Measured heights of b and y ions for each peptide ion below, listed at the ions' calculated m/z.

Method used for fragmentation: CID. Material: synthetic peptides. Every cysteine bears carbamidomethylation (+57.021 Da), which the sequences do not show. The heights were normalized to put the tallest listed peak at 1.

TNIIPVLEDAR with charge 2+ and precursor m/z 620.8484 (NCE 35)
799.431,1.000 <y7>
329.182,0.334 <b3>
442.266,0.309 <b4>
912.515,0.156 <y8>
216.098,0.132 <b2>
1025.599,0.062 <y9>
603.310,0.021 <y5>
490.226,0.020 <y4>
751.471,0.013 <b7>
246.156,0.013 <y2>
995.541,0.012 <b9>
400.219,0.012 <y7++>
456.761,0.012 <y8++>
638.387,0.008 <b6>
702.378,0.008 <y6>
361.183,0.007 <y3>
880.514,0.007 <b8>
539.319,0.004 <b5>
513.303,0.003 <y9++>
302.158,0.002 <y5++>
570.325,0.002 <y10++>
1066.578,0.002 <b10>
175.119,0.001 <y1>
1139.642,0.001 <y10>

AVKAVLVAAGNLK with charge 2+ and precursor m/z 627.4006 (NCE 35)
542.348,1.000 <y11++>
785.488,0.948 <y8>
955.594,0.812 <y10>
884.556,0.664 <y9>
672.404,0.655 <y7>
573.336,0.530 <y6>
582.397,0.506 <b6>
502.298,0.434 <y5>
469.313,0.426 <b5>
681.466,0.347 <b7>
752.503,0.333 <b8>
431.261,0.315 <y4>
370.245,0.302 <b4>
823.540,0.245 <b9>
299.208,0.156 <b3>
412.274,0.133 <b9++>
880.561,0.082 <b10>
374.240,0.080 <y3>
1083.688,0.078 <y11>
1107.688,0.077 <b12>
554.348,0.070 <b12++>
994.604,0.057 <b11>
260.197,0.024 <y2>
591.882,0.020 <y12++>
497.806,0.012 <b11++>
341.237,0.009 <b7++>
478.300,0.003 <y10++>
287.171,0.002 <y6++>

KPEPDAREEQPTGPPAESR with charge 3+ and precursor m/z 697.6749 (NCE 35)
915.437,1.000 <b17++>
689.833,0.904 <b12++>
262.151,0.898 <y2>
656.336,0.488 <y6>
567.277,0.463 <b5>
649.305,0.457 <y12++>
911.458,0.368 <y9>
713.358,0.272 <y7>
590.783,0.242 <b10++>
526.754,0.203 <b9++>
456.233,0.181 <y9++>
638.314,0.170 <b6>
226.155,0.166 <b2>
559.283,0.162 <y5>
639.310,0.147 <b11++>
355.198,0.139 <b3>
1039.517,0.107 <y10>
814.405,0.101 <y8>
718.344,0.084 <b13++>
1180.559,0.081 <b10>
280.145,0.077 <y5++>
462.231,0.071 <y4>
462.233,0.071 <b8++>
1052.501,0.070 <b9>
766.871,0.069 <b14++>
820.387,0.053 <y15++>
357.182,0.053 <y7++>
328.672,0.052 <y6++>
815.397,0.052 <b15++>
391.194,0.048 <y3>
923.458,0.045 <b8>
520.262,0.041 <y10++>
958.953,0.037 <b18++>
397.711,0.037 <b7++>
1168.559,0.033 <y11>
727.355,0.026 <y13++>
231.619,0.023 <y4++>
794.416,0.020 <b7>
284.142,0.018 <b5++>
407.706,0.017 <y8++>
452.250,0.017 <b4>
1297.602,0.011 <y12>
1435.681,0.006 <b13>
1532.734,0.005 <b14>
196.100,0.004 <y3++>
1378.660,0.002 <b12>

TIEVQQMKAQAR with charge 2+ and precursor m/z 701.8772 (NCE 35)
594.811,1.000 <y10++>
530.290,0.650 <y9++>
960.504,0.569 <y8>
573.347,0.441 <y5>
832.446,0.424 <y7>
445.252,0.417 <y4>
1059.573,0.192 <y9>
1188.615,0.158 <y10>
344.182,0.148 <b3>
443.250,0.126 <b4>
480.756,0.117 <y8++>
830.408,0.103 <b7>
374.215,0.100 <y3>
1029.540,0.098 <b9>
1228.635,0.086 <b11>
579.303,0.079 <b10++>
515.273,0.065 <b9++>
246.156,0.065 <y2>
651.353,0.065 <y11++>
1157.598,0.060 <b10>
571.309,0.058 <b5>
215.139,0.053 <b2>
352.697,0.043 <y6++>
958.503,0.020 <b8>
704.387,0.011 <y6>

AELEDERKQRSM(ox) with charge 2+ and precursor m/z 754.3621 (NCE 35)
654.322,1.000 <y10++>
475.745,0.872 <y7++>
671.839,0.289 <b11++>
533.259,0.250 <y8++>
628.323,0.245 <b10++>
411.224,0.235 <y6++>
665.340,0.099 <y5>
843.384,0.081 <b7>
971.479,0.072 <b8>
558.241,0.066 <b5>
409.186,0.044 <y3>
597.780,0.042 <y9++>
314.171,0.034 <b3>
537.245,0.033 <y4>
821.441,0.028 <y6>
718.844,0.023 <y11++>
550.273,0.016 <b9++>
422.196,0.015 <b7++>
1099.538,0.014 <b9>
1065.511,0.012 <y8>
687.283,0.012 <b6>
443.214,0.008 <b4>
253.085,0.008 <y2>
486.243,0.006 <b8++>

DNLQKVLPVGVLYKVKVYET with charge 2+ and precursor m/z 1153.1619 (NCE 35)
1029.562,1.000 <y8>
811.467,0.590 <b7>
698.383,0.507 <b6>
699.406,0.326 <y12++>
639.335,0.201 <y5>
866.498,0.144 <y7>
1038.627,0.135 <y18++>
582.343,0.127 <b11++>
1007.588,0.122 <b9>
471.220,0.101 <b4>
738.403,0.097 <y6>
833.998,0.085 <b15++>
599.315,0.073 <b5>
1163.678,0.072 <b11>
784.464,0.070 <b14++>
1029.112,0.061 <b18++>
1064.610,0.060 <b10>
343.161,0.056 <b3>
1142.646,0.056 <y9>
720.417,0.044 <b13++>
804.474,0.041 <y14++>
908.520,0.031 <b8>
621.361,0.022 <y10++>
511.240,0.015 <y4>
412.171,0.012 <y3>
638.885,0.009 <b12++>

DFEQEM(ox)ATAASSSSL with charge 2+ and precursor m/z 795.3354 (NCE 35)
1110.441,1.000 <b10>
1039.404,0.876 <b9>
551.267,0.723 <y6>
622.304,0.556 <y7>
968.367,0.532 <b8>
480.230,0.474 <y5>
867.319,0.355 <b7>
723.352,0.350 <y8>
1197.473,0.272 <b11>
1198.526,0.270 <y12>
941.424,0.209 <y10>
649.246,0.189 <b5>
1070.467,0.155 <y11>
393.198,0.135 <y4>
392.145,0.096 <b3>
520.204,0.094 <b4>
1371.537,0.088 <b13>
1284.505,0.066 <b12>
306.166,0.038 <y3>
263.103,0.014 <b2>
1327.568,0.013 <y13>
796.282,0.004 <b6>
1458.569,0.003 <b14>

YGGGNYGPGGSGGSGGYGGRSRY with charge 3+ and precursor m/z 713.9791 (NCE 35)
764.848,1.000 <y17++>
736.337,0.845 <y16++>
846.380,0.494 <y18++>
988.933,0.190 <y22++>
960.423,0.163 <y21++>
903.401,0.142 <y19++>
931.912,0.109 <y20++>
587.273,0.066 <y12++>
630.789,0.061 <y13++>
612.241,0.059 <b6>
687.811,0.055 <y15++>
449.178,0.040 <b5>
669.263,0.024 <b7>
558.763,0.022 <y11++>
486.736,0.014 <y9++>
335.135,0.012 <b4>
530.252,0.012 <y10++>
278.114,0.011 <b3>
221.092,0.008 <b2>
348.183,0.005 <y6++>
458.225,0.004 <y8++>
425.214,0.004 <y3>
880.358,0.004 <b10>
823.337,0.004 <b9>
967.390,0.003 <b11>
972.465,0.002 <y9>
915.443,0.002 <y8>
338.182,0.002 <y2>
1024.412,0.001 <b12>
1168.465,0.001 <b14>
429.714,0.001 <y7++>
291.161,0.001 <y4++>
1081.433,0.001 <b13>
581.315,0.001 <y4>
858.362,0.001 <b20++>
858.422,0.001 <y7>
901.878,0.001 <b21++>
1116.518,0.001 <y11>
213.111,0.001 <y3++>
1445.572,0.001 <b17>
1059.497,0.001 <y10>
1225.487,0.001 <b15>
1173.540,0.001 <y12>